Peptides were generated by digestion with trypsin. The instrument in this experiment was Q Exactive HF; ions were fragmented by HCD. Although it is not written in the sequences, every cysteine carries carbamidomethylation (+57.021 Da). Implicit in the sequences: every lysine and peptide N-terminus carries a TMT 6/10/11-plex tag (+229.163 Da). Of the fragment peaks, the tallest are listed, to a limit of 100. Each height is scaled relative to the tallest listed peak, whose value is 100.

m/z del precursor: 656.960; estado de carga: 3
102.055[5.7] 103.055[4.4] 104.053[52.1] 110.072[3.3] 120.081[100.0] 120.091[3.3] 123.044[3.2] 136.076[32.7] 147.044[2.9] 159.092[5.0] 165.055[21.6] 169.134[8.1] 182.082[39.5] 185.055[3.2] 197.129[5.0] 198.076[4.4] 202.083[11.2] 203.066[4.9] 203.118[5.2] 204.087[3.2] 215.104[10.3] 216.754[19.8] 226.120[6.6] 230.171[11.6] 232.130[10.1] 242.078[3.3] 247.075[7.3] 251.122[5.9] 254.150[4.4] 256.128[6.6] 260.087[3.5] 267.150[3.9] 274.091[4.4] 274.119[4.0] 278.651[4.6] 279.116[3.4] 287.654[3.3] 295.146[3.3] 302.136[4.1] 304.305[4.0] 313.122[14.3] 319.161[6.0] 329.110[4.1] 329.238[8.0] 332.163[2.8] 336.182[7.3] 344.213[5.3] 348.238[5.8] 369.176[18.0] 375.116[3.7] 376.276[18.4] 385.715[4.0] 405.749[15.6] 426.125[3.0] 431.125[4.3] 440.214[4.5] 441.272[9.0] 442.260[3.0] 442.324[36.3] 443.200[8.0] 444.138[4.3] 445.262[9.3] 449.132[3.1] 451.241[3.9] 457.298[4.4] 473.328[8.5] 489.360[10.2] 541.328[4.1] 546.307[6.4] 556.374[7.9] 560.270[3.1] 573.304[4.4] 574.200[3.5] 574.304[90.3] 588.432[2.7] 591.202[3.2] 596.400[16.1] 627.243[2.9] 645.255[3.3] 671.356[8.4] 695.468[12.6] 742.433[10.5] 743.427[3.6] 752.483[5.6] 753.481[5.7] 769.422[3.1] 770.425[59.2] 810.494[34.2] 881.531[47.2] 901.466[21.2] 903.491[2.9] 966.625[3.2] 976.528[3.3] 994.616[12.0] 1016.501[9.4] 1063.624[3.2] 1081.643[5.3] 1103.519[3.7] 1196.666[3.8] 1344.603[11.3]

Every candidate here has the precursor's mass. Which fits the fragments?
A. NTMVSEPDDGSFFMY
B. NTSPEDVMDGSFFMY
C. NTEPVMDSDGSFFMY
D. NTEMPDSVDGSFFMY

C, sequence NTEPVMDSDGSFFMY. Matches among the b and y ions: 5 for A, 5 for B, 10 for C and 6 for D.

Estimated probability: 99%
Ions assigned: 102.055: imm E | 104.053: imm M | 120.081: imm F | 136.076: imm Y | 169.134: internal PV-CO | 182.082: y1 | 185.055: internal DS-H2O | 197.129: internal PV | 203.066: internal DS | 230.171: intact tag | 242.078: internal SDG-H2O | 247.075: internal MD | 251.122: internal FM-CO | 260.087: internal SDG | 267.150: internal FF-CO | 279.116: internal FM | 295.146: internal FF | 313.122: y2 | 344.213: b1 | 375.116: internal DSDG | 443.200: internal PVMD | 445.262: b2 | 449.132: internal MDSD | 546.307: a3 | 574.304: b3 | 645.255: internal PVMDSD | 671.356: b4 | 742.433: a5 | 770.425: b5 | 901.466: b6 | 1016.501: b7 | 1103.519: b8 | 1344.603: b11-H2O